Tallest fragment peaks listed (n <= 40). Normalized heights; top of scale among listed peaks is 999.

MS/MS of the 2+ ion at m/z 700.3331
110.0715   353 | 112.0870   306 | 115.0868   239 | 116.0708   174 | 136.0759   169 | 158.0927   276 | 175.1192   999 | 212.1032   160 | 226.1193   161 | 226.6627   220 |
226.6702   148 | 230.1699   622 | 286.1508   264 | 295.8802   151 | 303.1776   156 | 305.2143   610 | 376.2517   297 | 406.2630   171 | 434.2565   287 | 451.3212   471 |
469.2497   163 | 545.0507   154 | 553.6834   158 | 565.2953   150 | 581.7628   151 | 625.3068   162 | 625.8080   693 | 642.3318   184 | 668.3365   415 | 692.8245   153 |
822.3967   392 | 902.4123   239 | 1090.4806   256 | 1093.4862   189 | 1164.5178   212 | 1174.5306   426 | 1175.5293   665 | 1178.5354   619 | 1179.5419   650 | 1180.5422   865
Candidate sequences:
1) [+304.2071]-EMEQQM[+15.9949]QR (98%)
Modified residues: a TMTpro tag on the N-terminus and oxidation on M6
Molecular formula: C49[13C]7H95N15[15N]2O20S2
Precursor mass error: -2.8 ppm
Share of listed intensity explained: 34%
Source protein: Carnitine O-palmitoyltransferase 1, liver isoform (CPT1A, P50416)
Taxon: Homo sapiens
Order not fixed by the main ion series: E3-Q4, Q5-M6
What each peak is: y(1)+ at 175.1192, y(2)+ at 303.1776, b(1)+ at 434.2565, b(2)+ at 565.2953, b(4)+ at 822.3967, y(1)-NH3+ at 158.0927, y(2)-NH3+ at 286.1508, y(5)-CH4SO+ at 642.3318, y(7)-CH4SO+ at 902.4123, a(1)+ at 406.2630, precursor-CH4SO++ at 668.3365, R-NH3 immonium at 112.0870, whole tag at 305.2143

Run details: Organism of origin: Homo sapiens. Sample conditions: strain: LNCaP; material: nuclear lysate. Cleaved with trypsin. The measurements used Orbitrap Exploris 480 as the mass spectrometer and HCD for fragmentation.